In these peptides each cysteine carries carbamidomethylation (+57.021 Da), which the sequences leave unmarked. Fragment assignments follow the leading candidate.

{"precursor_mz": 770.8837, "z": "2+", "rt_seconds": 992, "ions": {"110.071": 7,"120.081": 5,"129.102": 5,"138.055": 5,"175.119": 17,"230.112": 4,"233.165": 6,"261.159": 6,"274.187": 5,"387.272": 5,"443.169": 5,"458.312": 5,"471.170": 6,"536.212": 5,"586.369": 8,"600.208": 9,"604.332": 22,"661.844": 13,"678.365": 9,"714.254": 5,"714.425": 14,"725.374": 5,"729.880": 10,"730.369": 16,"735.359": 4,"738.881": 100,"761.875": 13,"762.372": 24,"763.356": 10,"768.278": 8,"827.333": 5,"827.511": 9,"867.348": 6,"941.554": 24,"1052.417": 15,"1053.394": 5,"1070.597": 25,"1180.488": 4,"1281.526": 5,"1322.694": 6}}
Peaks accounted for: 175.119 (y1), 274.187 (y2), 387.272 (y3), 458.312 (y4), 586.369 (y5), 714.425 (y6), 827.511 (y7), 941.554 (y8), 1070.597 (y9), 604.332 (y10 2+), 1322.694 (y11), 661.844 (y11 2+), 735.359 (y12 2+), 471.170 (b4), 600.208 (b5), 714.254 (b6), 827.333 (b7), 536.212 (b5-CH4SO), 443.169 (a4), 738.881 (precursor-CH4SO 2+), 761.875 (precursor-H2O 2+), 762.372 (precursor-NH3 2+), 110.071 (Imm-H)
Interpretation: AM[Oxidation]DHENLQQALVR
Conf.: 0.99
PTMs: oxidation on M2; Chemical formula: C63H105N21O22S; Calculated mass: 1539.7464 Da; Explained intensity: 73%; Residues whose order the peaks leave open: none

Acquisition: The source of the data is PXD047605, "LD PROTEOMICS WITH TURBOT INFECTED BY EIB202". Biological source: Scophthalmus maximus. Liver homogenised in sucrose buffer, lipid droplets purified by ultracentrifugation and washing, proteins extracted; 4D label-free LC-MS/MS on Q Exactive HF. Recorded for this sample: material: liver lipid droplets; time: 48 hours post-injection; treatment: PBS injection (control). Proteins were proteolysed with trypsin. Mass spectrometer Q Exactive HF, fragmentation HCD.